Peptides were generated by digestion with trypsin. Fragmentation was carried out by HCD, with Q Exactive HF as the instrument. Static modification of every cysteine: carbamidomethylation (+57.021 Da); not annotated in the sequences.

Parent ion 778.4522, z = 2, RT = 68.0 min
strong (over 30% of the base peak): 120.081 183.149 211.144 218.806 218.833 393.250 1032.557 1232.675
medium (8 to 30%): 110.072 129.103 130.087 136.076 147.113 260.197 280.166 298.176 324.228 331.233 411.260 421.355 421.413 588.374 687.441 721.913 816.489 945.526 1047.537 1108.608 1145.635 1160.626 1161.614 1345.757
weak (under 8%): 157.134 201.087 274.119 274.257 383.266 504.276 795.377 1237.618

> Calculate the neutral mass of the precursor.
Mass (neutral) 1554.890 Da, computed as (m/z − 1.00728) × 2.

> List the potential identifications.
1) LPISLSEEVSAVALK, 99%

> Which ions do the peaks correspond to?
y(1)+ = 147.113; y(2)+ = 260.197; y(3)+ = 331.233; y(6)+ = 588.374; y(7)+ = 687.441; y(8)+ = 816.489; y(9)+ = 945.526; y(10)+ = 1032.557; y(11)+ = 1145.635; y(12)+ = 1232.675; y(13)+ = 1345.757; y(14)++ = 721.913; b(2)+ = 211.144; b(3)+ = 324.228; b(4)+ = 411.260; y(1)-H2O+ = 129.103; y(1)-NH3+ = 130.087; b(4)-H2O+ = 393.250; a(2)+ = 183.149; a(4)+ = 383.266; internal-PIS-H2O = 280.166; internal-PIS = 298.176

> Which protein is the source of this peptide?
Extended synaptotagmin-like protein 2, isoform C (Esyt2, A0A0B4K6F9), residues 328 to 342; the same sequence is also encoded elsewhere (other genes: 1).

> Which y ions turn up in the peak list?
y1, y2, y3, y6, y7, y8, y9, y10, y11, y12, y13 and y14.

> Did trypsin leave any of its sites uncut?
Missed cleavages: none.

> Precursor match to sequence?
The theoretical m/z is 778.4507, which gives an error of +1.9 ppm.